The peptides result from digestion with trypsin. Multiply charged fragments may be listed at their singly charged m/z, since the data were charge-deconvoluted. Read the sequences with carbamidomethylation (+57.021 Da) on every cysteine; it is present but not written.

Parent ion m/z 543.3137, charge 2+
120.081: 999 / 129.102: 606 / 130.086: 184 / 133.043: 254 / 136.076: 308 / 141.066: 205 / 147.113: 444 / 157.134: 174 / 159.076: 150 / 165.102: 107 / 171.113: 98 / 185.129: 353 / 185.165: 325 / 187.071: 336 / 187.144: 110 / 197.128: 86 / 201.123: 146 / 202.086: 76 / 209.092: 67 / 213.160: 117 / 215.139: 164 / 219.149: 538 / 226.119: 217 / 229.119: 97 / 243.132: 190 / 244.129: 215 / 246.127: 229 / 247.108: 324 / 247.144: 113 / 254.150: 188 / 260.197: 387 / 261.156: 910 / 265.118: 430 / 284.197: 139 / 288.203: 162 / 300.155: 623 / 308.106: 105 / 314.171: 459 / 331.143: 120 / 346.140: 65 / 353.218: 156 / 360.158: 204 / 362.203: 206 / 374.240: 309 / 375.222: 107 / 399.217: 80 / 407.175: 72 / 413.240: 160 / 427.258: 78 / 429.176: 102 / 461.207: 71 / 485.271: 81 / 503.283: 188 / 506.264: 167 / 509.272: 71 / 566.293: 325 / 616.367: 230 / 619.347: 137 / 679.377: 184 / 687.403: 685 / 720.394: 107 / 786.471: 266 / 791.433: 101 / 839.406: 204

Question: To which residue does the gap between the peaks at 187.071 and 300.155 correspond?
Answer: Taking the difference yields 113.084, in agreement with leucine or isoleucine (L/I), residue mass 113.084.

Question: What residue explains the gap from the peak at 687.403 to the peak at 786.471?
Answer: The peaks are 99.068 apart, matching valine (V) with residue mass 99.068.

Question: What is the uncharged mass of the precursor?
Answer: Subtract 1.00728 from the m/z and multiply the result by 2: 1084.613 Da.

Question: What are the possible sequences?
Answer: ADLVALEINK, 0.99

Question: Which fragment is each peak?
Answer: y1 (147.11) | y2 (261.16) | y3 (374.24) | y4 (503.28) | y5 (616.37) | y6 (687.40) | y7 (786.47) | b2 (187.07) | b3 (300.16) | y1-H2O (129.10) | y1-NH3 (130.09) | y2-NH3 (244.13) | y4-H2O (485.27) | a2 (159.08) | int. LVA (284.20) | int. ALE (314.17) | int. VALE (413.24) | int. ALEI (427.26)

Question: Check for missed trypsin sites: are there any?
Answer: There are none.

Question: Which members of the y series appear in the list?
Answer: y1, y2, y3, y4, y5, y6 and y7.

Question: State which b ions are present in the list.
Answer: b2 and b3.